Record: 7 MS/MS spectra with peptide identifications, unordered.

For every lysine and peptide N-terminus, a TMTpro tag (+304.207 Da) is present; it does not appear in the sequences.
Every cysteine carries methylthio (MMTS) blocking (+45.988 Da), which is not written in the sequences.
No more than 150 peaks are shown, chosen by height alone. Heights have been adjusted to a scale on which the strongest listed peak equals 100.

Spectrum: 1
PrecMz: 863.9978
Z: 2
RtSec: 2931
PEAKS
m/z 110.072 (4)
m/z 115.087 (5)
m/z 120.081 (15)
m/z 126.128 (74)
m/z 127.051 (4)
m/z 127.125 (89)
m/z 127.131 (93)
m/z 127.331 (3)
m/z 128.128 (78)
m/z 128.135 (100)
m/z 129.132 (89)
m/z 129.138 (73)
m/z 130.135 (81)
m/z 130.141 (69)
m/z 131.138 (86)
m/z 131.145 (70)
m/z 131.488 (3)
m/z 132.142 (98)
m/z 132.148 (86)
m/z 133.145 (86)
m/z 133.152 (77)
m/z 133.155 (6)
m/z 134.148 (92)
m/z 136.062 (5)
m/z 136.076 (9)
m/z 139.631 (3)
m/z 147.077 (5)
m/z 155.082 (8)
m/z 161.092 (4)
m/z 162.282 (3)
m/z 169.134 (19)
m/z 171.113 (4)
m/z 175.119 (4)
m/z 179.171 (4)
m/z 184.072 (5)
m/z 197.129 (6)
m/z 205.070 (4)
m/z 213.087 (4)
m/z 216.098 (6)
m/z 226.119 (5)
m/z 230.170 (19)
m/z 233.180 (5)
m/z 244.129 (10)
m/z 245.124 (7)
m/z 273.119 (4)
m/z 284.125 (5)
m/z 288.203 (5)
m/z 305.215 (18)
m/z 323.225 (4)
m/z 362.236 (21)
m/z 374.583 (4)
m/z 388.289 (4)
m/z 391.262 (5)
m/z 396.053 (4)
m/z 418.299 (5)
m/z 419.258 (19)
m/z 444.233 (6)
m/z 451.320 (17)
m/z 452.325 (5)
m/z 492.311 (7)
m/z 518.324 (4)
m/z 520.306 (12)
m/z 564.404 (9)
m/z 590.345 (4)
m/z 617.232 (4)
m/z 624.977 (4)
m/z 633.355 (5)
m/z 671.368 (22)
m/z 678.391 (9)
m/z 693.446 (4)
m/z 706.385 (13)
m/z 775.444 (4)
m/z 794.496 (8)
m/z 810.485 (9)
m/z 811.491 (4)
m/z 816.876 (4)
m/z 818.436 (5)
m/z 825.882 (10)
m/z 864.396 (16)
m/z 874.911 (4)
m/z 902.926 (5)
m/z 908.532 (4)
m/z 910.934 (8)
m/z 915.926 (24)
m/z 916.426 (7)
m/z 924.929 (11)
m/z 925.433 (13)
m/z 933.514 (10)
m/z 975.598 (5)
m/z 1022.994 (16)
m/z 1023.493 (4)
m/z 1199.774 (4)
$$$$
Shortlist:
  NTWLNTELK (99%)
Modifications: only the fixed ones
Molecular formula: C66[13C]14H129N15[15N]4O22
Precursor neutral mass: 1725.981 Da
Order taken from the database: none
Labelled peaks:
451.320 → y1
564.404 → y2
693.446 → y3
794.496 → y4
908.532 → y5
419.258 → b1
520.306 → b2
706.385 → b3
933.514 → b5
391.262 → a1
492.311 → a2
678.391 → a3
305.215 → cleaved tag
126.128 → reporter
127.125 → reporter
127.131 → reporter
128.128 → reporter
128.135 → reporter
129.132 → reporter
129.138 → reporter
130.135 → reporter
130.141 → reporter
131.138 → reporter
131.145 → reporter
132.142 → reporter
132.148 → reporter
133.145 → reporter
133.152 → reporter
133.155 → reporter
134.148 → reporter
452.325 → y1 M+1

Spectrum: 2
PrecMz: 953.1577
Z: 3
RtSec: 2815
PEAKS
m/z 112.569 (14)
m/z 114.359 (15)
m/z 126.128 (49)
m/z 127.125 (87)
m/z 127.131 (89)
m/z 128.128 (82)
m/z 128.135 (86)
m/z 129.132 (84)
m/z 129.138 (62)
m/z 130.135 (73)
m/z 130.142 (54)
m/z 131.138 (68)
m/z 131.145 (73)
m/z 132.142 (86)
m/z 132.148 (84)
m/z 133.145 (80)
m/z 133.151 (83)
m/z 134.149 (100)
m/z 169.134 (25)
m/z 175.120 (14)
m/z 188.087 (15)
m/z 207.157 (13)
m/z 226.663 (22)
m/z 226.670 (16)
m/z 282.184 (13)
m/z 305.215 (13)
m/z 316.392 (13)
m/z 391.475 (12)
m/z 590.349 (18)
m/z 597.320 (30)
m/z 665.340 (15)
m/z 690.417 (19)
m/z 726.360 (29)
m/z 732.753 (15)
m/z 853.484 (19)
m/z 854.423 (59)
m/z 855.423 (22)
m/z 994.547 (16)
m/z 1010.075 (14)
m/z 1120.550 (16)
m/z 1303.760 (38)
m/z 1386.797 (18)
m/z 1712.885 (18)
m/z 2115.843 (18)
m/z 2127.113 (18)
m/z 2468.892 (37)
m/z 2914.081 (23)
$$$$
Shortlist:
  YEEQPVEEVM(+15.99)PVLEEKER (90%)
Modifications: oxidation on M10
Molecular formula: C113[13C]14H203N25[15N]4O42S
Precursor neutral mass: 2856.451 Da
Order taken from the database: Y1-E2, P5-M10, P11-L13, E14-E17
Labelled peaks:
175.120 → y1
994.547 → y5
1303.760 → y8
597.320 → b2
726.360 → b3
854.423 → b4
1386.797 → y9-64
305.215 → cleaved tag
126.128 → reporter
127.125 → reporter
127.131 → reporter
128.128 → reporter
128.135 → reporter
129.132 → reporter
129.138 → reporter
130.135 → reporter
130.142 → reporter
131.138 → reporter
131.145 → reporter
132.142 → reporter
132.148 → reporter
133.145 → reporter
133.151 → reporter
134.149 → reporter
855.423 → b4 M+1

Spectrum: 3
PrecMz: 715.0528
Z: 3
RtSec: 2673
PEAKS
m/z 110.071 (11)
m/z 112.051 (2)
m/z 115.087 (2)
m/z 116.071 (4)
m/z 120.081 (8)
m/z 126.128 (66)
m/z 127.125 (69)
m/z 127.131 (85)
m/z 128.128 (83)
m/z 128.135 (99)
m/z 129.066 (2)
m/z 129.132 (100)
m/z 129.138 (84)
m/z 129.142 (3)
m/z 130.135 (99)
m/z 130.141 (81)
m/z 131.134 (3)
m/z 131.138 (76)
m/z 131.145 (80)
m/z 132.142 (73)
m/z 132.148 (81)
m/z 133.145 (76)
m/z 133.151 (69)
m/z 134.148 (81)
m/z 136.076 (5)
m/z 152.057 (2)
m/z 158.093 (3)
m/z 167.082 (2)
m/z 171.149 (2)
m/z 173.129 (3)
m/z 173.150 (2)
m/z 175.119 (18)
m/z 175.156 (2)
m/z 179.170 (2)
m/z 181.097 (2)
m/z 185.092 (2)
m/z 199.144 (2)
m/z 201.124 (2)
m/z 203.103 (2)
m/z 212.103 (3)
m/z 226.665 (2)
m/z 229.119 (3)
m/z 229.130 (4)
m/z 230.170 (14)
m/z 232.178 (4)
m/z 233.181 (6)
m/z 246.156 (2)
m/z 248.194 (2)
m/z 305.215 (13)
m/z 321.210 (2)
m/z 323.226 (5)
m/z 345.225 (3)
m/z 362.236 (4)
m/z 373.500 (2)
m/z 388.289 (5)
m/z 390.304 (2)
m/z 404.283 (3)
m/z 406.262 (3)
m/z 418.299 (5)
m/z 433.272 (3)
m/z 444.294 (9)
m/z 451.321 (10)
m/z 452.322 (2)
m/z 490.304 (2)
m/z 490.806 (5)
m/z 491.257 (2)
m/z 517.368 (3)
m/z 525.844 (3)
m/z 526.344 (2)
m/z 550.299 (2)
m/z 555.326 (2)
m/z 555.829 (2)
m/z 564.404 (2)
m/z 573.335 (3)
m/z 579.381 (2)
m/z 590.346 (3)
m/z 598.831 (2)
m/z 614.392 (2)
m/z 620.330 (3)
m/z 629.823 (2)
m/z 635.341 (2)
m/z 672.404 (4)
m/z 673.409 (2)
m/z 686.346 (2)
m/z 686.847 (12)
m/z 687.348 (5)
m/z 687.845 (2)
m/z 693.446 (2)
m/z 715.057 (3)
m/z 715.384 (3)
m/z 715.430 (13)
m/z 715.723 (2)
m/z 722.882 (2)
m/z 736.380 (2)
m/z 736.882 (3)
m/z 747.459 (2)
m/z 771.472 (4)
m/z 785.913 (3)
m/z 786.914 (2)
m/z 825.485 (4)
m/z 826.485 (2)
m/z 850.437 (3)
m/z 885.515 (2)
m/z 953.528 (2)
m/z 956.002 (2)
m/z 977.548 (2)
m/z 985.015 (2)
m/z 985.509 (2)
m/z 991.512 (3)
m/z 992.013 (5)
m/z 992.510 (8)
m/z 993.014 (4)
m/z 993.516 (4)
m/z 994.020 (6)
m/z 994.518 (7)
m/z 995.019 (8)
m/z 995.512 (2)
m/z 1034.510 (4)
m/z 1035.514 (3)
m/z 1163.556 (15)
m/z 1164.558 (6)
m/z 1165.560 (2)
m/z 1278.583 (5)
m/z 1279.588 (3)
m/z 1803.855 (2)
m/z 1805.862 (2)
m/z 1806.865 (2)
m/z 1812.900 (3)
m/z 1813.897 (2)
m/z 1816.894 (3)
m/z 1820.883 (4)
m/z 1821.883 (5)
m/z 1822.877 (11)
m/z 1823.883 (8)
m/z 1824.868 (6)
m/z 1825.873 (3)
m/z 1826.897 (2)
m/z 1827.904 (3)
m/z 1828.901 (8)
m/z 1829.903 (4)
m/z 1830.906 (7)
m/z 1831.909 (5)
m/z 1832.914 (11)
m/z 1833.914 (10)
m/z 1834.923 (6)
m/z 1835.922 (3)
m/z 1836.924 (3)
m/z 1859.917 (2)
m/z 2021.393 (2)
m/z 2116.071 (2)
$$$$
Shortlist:
  GAKDECNVVEVVAR (99%)
Modifications: only the fixed ones
Molecular formula: C78[13C]14H157N21[15N]4O28S2
Precursor neutral mass: 2142.137 Da
Order taken from the database: none
Labelled peaks:
175.119 → y1
246.156 → y2
345.225 → y3
444.294 → y4
573.335 → y5
672.404 → y6
771.472 → y7
885.515 → y8
1034.510 → y9
1163.556 → y10
1278.583 → y11
362.236 → b1
433.272 → b2
490.806 → b4^2
555.326 → b5^2
629.823 → b6^2
686.847 → b7^2
736.380 → b8^2
785.913 → b9^2
850.437 → b10^2
985.015 → b13^2
158.093 → y1-17
229.130 → y2-17
715.057 → parent^3
305.215 → cleaved tag
126.128 → reporter
127.125 → reporter
127.131 → reporter
128.128 → reporter
128.135 → reporter
129.132 → reporter
129.138 → reporter
129.142 → reporter
130.135 → reporter
130.141 → reporter
131.134 → reporter
131.138 → reporter
131.145 → reporter
132.142 → reporter
132.148 → reporter
133.145 → reporter
133.151 → reporter
134.148 → reporter
555.829 → b5^2 M+1
673.409 → y6 M+1
687.348 → b7^2 M+1
687.845 → b7^2 M+2
736.882 → b8^2 M+1
985.509 → b13^2 M+1
1035.514 → y9 M+1
1164.558 → y10 M+1
1165.560 → y10 M+2
1279.588 → y11 M+1

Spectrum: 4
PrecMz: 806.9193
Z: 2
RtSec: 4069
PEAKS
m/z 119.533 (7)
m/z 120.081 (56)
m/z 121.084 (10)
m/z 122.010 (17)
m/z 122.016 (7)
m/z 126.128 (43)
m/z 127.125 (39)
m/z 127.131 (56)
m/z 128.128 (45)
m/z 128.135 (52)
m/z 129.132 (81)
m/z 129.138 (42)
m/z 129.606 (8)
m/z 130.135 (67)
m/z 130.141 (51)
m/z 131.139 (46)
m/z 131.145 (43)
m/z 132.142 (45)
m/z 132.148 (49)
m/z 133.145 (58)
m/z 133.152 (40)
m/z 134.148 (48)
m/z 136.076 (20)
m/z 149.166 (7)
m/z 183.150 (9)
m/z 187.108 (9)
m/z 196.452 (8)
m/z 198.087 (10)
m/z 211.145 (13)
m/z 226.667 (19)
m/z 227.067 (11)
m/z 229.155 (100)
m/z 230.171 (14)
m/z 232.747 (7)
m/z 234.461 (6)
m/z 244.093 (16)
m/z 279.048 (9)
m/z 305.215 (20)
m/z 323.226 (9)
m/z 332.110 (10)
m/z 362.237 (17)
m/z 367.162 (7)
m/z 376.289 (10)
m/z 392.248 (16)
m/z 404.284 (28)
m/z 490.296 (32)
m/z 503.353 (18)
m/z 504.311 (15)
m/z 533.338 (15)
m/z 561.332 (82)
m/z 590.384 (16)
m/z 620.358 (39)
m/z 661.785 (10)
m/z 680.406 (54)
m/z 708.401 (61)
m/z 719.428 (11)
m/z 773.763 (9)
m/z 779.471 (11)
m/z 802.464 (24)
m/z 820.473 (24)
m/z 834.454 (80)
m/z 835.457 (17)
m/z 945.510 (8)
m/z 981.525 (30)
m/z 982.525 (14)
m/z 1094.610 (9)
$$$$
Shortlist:
  VVSEDFLQDVSA (99%)
Modifications: only the fixed ones
Molecular formula: C65[13C]7H114N14[15N]2O25
Precursor neutral mass: 1611.824 Da
Order taken from the database: Q8-A12
Labelled peaks:
404.284 → b1
503.353 → b2
590.384 → b3
719.428 → b4
834.454 → b5
981.525 → b6
1094.610 → b7
376.289 → a1
332.110 → int. SED
120.081 → imm. F
305.215 → cleaved tag
126.128 → reporter
127.125 → reporter
127.131 → reporter
128.128 → reporter
128.135 → reporter
129.132 → reporter
129.138 → reporter
130.135 → reporter
130.141 → reporter
131.139 → reporter
131.145 → reporter
132.142 → reporter
132.148 → reporter
133.145 → reporter
133.152 → reporter
134.148 → reporter
121.084 → imm. F M+1
835.457 → b5 M+1
982.525 → b6 M+1

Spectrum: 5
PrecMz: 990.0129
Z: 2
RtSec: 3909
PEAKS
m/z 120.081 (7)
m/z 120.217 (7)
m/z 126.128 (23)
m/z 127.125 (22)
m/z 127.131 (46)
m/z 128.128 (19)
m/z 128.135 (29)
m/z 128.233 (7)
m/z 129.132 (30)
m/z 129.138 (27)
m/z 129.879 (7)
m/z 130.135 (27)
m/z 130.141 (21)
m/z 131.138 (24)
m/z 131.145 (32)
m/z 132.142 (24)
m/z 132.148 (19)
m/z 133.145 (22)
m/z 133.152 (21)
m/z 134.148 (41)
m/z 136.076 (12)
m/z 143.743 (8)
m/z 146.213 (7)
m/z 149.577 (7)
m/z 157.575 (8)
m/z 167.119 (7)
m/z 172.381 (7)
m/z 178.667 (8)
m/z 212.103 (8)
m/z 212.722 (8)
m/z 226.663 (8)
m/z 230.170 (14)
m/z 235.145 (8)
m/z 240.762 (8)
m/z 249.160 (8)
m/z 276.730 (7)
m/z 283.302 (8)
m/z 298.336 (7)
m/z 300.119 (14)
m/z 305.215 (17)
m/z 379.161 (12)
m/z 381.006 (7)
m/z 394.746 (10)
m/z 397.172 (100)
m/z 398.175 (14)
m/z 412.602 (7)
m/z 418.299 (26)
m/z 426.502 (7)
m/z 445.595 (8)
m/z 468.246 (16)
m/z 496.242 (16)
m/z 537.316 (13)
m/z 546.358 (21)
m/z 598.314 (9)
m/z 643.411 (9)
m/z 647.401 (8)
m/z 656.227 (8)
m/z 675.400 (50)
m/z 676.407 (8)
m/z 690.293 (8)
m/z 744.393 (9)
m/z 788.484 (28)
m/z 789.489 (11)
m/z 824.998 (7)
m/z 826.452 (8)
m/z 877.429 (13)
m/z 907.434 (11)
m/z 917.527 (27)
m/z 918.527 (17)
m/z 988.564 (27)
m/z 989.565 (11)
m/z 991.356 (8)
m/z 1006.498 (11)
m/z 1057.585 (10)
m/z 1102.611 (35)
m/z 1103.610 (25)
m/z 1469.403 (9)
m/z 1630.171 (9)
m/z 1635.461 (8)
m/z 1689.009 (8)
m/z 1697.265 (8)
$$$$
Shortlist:
  LQELEANPPSDVYLS (90%)
Modifications: only the fixed ones
Molecular formula: C82[13C]7H140N18[15N]2O30
Precursor neutral mass: 1978.011 Da
Order taken from the database: A6-N7, P8-S15
Labelled peaks:
877.429 → y8
418.299 → b1
546.358 → b2
675.400 → b3
788.484 → b4
917.527 → b5
1102.611 → b7
647.401 → a3
300.119 → int. PSD
397.172 → int. PPSD
496.242 → int. PPSDV
136.076 → imm. Y
305.215 → cleaved tag
126.128 → reporter
127.125 → reporter
127.131 → reporter
128.128 → reporter
128.135 → reporter
129.132 → reporter
129.138 → reporter
130.135 → reporter
130.141 → reporter
131.138 → reporter
131.145 → reporter
132.142 → reporter
132.148 → reporter
133.145 → reporter
133.152 → reporter
134.148 → reporter
398.175 → int. PPSD M+1
676.407 → b3 M+1
789.489 → b4 M+1
918.527 → b5 M+1
1103.610 → b7 M+1

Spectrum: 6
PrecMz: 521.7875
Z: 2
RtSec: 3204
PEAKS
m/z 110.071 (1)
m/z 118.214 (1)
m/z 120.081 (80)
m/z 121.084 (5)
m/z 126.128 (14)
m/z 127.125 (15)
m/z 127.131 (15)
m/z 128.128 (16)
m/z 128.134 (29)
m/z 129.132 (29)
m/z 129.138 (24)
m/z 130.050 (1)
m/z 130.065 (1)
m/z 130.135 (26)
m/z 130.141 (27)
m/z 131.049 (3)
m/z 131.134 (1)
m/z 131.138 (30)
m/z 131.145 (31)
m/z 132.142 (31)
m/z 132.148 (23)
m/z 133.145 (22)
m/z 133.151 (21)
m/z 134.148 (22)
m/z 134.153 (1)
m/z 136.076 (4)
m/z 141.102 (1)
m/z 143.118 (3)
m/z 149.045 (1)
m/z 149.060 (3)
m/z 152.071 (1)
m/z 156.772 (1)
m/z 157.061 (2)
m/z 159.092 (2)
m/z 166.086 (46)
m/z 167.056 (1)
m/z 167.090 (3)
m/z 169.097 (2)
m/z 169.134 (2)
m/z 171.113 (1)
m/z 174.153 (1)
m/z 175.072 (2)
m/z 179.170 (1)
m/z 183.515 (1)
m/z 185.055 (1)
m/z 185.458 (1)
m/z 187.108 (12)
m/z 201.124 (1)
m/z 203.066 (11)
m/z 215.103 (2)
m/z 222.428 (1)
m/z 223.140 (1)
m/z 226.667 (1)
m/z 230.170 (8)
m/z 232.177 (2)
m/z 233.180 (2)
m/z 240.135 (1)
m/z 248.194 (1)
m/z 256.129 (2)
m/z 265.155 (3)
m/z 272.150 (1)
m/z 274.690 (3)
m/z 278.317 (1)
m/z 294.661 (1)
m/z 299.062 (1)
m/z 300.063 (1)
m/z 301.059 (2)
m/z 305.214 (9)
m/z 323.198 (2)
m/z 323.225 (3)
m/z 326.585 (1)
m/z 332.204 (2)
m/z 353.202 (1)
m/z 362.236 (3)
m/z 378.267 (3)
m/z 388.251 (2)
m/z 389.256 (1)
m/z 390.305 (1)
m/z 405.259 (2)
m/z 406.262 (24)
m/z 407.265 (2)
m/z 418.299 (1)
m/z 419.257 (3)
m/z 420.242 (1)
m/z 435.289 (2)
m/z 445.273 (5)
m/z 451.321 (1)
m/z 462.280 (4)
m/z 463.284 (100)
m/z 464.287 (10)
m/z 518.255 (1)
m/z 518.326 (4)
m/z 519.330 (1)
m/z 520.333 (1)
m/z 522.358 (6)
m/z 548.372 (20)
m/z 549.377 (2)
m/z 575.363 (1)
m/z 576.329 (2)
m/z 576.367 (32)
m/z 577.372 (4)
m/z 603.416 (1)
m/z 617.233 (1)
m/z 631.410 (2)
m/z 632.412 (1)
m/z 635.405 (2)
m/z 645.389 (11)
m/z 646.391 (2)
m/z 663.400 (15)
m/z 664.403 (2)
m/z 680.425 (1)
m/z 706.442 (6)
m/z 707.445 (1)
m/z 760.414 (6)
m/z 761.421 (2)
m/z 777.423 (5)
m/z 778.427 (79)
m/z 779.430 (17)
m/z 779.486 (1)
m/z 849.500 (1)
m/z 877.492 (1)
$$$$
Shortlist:
  TGISDVF (98%)
Modifications: only the fixed ones
Molecular formula: C41[13C]7H76N8[15N]2O15
Precursor neutral mass: 1041.560 Da
Order taken from the database: none
Labelled peaks:
166.086 → y1
265.155 → y2
406.262 → b1
463.284 → b2
576.367 → b3
663.400 → b4
778.427 → b5
877.492 → b6
445.273 → b2-18
645.389 → b4-18
760.414 → b5-18
378.267 → a1
435.289 → a2
548.372 → a3
635.405 → a4
849.500 → a6
143.118 → int. GI-28
171.113 → int. GI
175.072 → int. SD-28
185.055 → int. SD-18
187.108 → int. DV-28
201.124 → int. IS
203.066 → int. SD
215.103 → int. DV
120.081 → imm. F
305.214 → cleaved tag
126.128 → reporter
127.125 → reporter
127.131 → reporter
128.128 → reporter
128.134 → reporter
129.132 → reporter
129.138 → reporter
130.135 → reporter
130.141 → reporter
131.134 → reporter
131.138 → reporter
131.145 → reporter
132.142 → reporter
132.148 → reporter
133.145 → reporter
133.151 → reporter
134.148 → reporter
134.153 → reporter
121.084 → imm. F M+1
167.090 → y1 M+1
407.265 → b1 M+1
464.287 → b2 M+1
549.377 → a3 M+1
577.372 → b3 M+1
646.391 → b4-18 M+1
664.403 → b4 M+1
761.421 → b5-18 M+1
779.430 → b5 M+1

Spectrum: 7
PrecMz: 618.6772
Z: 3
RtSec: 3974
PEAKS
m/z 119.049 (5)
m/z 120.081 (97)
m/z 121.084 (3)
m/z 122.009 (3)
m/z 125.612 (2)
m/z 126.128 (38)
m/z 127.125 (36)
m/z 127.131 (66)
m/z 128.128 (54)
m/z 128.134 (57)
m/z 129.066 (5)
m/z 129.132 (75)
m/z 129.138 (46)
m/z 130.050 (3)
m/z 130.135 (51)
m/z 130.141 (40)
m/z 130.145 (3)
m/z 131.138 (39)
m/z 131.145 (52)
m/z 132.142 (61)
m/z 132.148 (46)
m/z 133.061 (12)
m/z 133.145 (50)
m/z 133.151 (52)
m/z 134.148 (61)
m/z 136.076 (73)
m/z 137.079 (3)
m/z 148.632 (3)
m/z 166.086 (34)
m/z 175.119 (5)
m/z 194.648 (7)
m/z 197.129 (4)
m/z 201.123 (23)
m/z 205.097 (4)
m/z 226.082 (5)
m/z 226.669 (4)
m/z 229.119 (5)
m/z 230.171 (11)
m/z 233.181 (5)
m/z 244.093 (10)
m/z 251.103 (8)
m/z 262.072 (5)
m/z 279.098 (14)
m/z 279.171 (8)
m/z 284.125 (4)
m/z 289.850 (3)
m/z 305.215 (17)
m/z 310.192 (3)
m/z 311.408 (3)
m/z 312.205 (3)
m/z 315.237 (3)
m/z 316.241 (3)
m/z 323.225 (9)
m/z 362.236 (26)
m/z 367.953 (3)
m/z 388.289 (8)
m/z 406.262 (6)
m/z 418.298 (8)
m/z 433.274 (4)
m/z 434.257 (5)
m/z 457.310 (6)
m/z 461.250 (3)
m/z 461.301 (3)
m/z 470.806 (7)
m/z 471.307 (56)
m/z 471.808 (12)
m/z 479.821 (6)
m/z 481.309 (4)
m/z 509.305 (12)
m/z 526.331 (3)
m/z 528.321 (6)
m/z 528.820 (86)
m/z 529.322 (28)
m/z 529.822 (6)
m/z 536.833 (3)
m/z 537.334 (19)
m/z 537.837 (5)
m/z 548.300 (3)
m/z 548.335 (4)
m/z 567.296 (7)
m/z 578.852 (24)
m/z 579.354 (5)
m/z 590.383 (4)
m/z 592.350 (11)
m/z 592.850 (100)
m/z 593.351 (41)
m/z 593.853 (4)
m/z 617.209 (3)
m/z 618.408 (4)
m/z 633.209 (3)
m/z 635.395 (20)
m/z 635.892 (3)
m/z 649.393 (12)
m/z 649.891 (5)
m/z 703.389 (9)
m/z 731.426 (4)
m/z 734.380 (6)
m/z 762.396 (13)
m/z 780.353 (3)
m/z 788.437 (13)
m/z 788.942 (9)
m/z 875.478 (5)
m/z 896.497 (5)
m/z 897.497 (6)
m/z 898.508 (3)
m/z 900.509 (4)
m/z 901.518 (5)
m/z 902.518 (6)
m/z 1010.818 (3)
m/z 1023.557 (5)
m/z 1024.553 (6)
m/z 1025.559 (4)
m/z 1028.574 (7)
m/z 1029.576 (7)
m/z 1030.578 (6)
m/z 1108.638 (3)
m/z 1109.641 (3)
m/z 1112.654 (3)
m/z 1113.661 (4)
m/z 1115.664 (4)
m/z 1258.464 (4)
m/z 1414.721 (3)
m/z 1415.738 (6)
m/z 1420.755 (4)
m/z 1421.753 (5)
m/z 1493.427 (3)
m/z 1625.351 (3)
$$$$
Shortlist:
  GFKDQIYDIF (99%)
Modifications: only the fixed ones
Molecular formula: C76[13C]14H134N14[15N]4O23
Precursor neutral mass: 1853.010 Da
Order taken from the database: Y7-D8
Labelled peaks:
166.086 → y1
279.171 → y2
362.236 → b1
509.305 → b2
471.307 → b3^2
528.820 → b4^2
592.850 → b5^2
649.393 → b6^2
788.437 → b8^2
481.309 → a2
201.123 → int. DI-28
229.119 → int. DI
244.093 → int. DQ
251.103 → int. YD-28
279.098 → int. YD
548.335 → int. KD
120.081 → imm. F
136.076 → imm. Y
305.215 → cleaved tag
126.128 → reporter
127.125 → reporter
127.131 → reporter
128.128 → reporter
128.134 → reporter
129.132 → reporter
129.138 → reporter
130.135 → reporter
130.141 → reporter
130.145 → reporter
131.138 → reporter
131.145 → reporter
132.142 → reporter
132.148 → reporter
133.145 → reporter
133.151 → reporter
134.148 → reporter
121.084 → imm. F M+1
137.079 → imm. Y M+1
471.808 → b3^2 M+1
529.322 → b4^2 M+1
529.822 → b4^2 M+2
593.351 → b5^2 M+1
593.853 → b5^2 M+2
649.891 → b6^2 M+1
788.942 → b8^2 M+1

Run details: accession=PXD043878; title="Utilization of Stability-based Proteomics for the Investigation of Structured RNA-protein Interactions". Derived from Homo sapiens. LNCaP nuclear lysates treated with RNA ligands; SPROX, TPP or triple helix pulldown; iFASP digestion, TMT 16-plex labelling, offline C18 cleanup; LC-MS/MS on Orbitrap Exploris 480. Experimental condition: strain: LNCaP; material: nuclear lysate. Protease used: trypsin. Spectra were acquired by HCD fragmentation; the instrument was Orbitrap Exploris 480.